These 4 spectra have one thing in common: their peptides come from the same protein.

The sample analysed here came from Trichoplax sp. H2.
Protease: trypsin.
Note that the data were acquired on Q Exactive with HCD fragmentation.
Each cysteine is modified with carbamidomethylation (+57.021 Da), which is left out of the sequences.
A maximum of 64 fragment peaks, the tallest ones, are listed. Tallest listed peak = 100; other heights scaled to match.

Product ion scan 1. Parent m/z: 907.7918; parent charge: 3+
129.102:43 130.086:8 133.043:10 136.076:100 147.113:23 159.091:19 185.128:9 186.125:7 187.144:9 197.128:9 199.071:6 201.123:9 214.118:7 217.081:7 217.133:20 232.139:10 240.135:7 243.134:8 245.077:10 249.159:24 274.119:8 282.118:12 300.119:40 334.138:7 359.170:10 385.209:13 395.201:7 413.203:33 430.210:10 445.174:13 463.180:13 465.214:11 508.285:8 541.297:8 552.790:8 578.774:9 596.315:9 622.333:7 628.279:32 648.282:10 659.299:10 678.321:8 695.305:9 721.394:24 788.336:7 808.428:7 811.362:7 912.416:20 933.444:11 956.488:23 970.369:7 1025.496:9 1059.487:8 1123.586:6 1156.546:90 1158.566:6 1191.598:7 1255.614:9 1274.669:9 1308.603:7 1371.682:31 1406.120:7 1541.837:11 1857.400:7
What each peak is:
| m/z | ion |
|---|---|
| 129.102 | y1-H2O |
| 130.086 | y1-NH3 |
| 133.043 | immonium C(cam) |
| 136.076 | immonium Y |
| 147.113 | y1 |
| 185.128 | int. IA |
| 186.125 | int. NV-CO |
| 197.128 | int. VP |
| 201.123 | int. SL |
| 214.118 | int. NV |
| 274.119 | int. CI |
| 282.118 | b3 |
| 359.170 | int. PFN |
| 395.201 | b4 |
| 430.210 | int. PFNA |
| 465.214 | y4 |
| 508.285 | b5 |
| 552.790 | b12-H2O^2 |
| 578.774 | y10^2 |
| 622.333 | b6 |
| 628.279 | y5 |
| 721.394 | b7 |
| 808.428 | b8 |
| 912.416 | y8 |
| 1059.487 | y9 |
| 1156.546 | y10 |
| 1255.614 | y11 |
First choice: SGHIINVSSLGGCIAVPFNAVYCASK
Confidence: 99%

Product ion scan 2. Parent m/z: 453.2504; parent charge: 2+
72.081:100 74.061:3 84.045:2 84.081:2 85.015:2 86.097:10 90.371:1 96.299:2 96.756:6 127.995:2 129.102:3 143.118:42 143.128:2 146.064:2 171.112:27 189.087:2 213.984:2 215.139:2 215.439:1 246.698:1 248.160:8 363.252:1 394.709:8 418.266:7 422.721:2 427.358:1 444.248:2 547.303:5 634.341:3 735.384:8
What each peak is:
| m/z | ion |
|---|---|
| 72.081 | immonium V |
| 74.061 | immonium T |
| 84.045 | immonium E-H2O |
| 84.081 | immonium K-NH3 |
| 86.097 | immonium L/I |
| 129.102 | y1-H2O |
| 143.118 | a2 |
| 171.112 | b2 |
| 189.087 | int. TS |
| 215.139 | int. LT |
| 248.160 | y2 |
| 394.709 | y8-H2O^2 |
| 418.266 | y4 |
| 444.248 | precursor-H2O^2 |
| 547.303 | y5 |
| 634.341 | y6 |
| 735.384 | y7 |
First choice: VATSEGLTK
Confidence: 99%

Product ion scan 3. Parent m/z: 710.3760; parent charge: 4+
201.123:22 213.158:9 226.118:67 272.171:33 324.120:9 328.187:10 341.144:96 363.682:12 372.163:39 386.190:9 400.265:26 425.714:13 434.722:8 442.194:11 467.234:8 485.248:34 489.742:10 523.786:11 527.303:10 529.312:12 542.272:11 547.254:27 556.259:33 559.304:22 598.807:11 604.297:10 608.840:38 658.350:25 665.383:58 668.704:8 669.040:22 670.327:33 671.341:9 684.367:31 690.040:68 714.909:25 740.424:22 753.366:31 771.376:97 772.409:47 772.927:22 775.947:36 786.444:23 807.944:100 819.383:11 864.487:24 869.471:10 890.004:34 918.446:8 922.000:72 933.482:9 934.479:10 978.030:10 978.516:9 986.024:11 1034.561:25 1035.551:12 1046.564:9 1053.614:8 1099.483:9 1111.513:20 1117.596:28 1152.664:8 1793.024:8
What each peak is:
| m/z | ion |
|---|---|
| 213.158 | int. VI |
| 226.118 | int. PQ |
| 272.171 | y2 |
| 328.187 | int. DVI |
| 341.144 | int. PQD |
| 372.163 | b3 |
| 386.190 | b7^2 |
| 400.265 | y3 |
| 425.714 | b8-H2O^2 |
| 434.722 | b8^2 |
| 442.194 | int. TPQD |
| 467.234 | b4-H2O |
| 485.248 | b4 |
| 489.742 | b9-H2O^2 |
| 523.786 | y8^2 |
| 527.303 | y9-CH4SO^2 |
| 529.312 | y4 |
| 542.272 | b5 |
| 547.254 | b10-H2O^2 |
| 556.259 | b10^2 |
| 559.304 | y9^2 |
| 608.840 | y10^2 |
| 658.350 | y5 |
| 665.383 | y11^2 |
| 670.327 | b6 |
| 690.040 | y18^3 |
| 714.909 | y12^2 |
| 753.366 | b7-H2O |
| 771.376 | b7 |
| 775.947 | y14-CH4SO^2 |
| 786.444 | y6 |
| 807.944 | y14^2 |
| 864.487 | y15^2 |
| 890.004 | y16-CH4SO^2 |
| 922.000 | y16^2 |
| 933.482 | y7 |
| 934.479 | y7+i |
| 986.024 | y17^2 |
| 1034.561 | y18^2 |
| 1046.564 | y8 |
| 1111.513 | b10 |
| 1117.596 | y9 |
| 1152.664 | y10-CH4SO |
First choice: FSHLGQTPQDIADVIVALM(+15.99)KEEKPR
Confidence: 99%

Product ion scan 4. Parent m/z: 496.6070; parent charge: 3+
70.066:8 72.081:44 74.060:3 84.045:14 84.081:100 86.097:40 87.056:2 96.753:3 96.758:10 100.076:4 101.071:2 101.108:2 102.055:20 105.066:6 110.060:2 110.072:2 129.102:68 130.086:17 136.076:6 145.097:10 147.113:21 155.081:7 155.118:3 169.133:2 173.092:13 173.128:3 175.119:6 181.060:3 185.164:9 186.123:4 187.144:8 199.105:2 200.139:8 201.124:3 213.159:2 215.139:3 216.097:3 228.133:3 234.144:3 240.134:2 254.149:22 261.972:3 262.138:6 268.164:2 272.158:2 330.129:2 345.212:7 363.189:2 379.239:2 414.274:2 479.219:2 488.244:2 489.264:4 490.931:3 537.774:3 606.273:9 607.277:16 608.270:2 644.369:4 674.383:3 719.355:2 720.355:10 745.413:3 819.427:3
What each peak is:
| m/z | ion |
|---|---|
| 74.060 | y1^2 |
| 84.045 | immonium E-H2O |
| 84.081 | immonium K-NH3 |
| 86.097 | immonium L/I |
| 87.056 | immonium N |
| 101.108 | a1 |
| 102.055 | immonium E |
| 129.102 | y1-H2O |
| 130.086 | y1-NH3 |
| 147.113 | y1 |
| 200.139 | b2 |
| 262.138 | y2 |
| 330.129 | int. AEE |
| 363.189 | b7-H2O^2 |
| 414.274 | b4 |
| 489.264 | y4 |
| 490.931 | precursor-NH3^3 |
| 537.774 | y10^2 |
| 674.383 | y6 |
| 745.413 | y7 |
First choice: KATLAEEAGKNLDK
Confidence: 99%

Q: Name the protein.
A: Retinol dehydrogenase 8 (TRIADDRAFT_63470, B3RJC7, Trichoplax adhaerens).

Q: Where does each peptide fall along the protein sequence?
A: KATLAEEAGKNLDK (40-53), SGHIINVSSLGGCIAVPFNAVYCASK (132-157), FSHLGQTPQDIADVIVALMKEEKPR (227-251), VATSEGLTK (254-262).

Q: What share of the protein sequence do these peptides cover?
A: The sequence coverage is 74 of 292 residues, equal to 25%.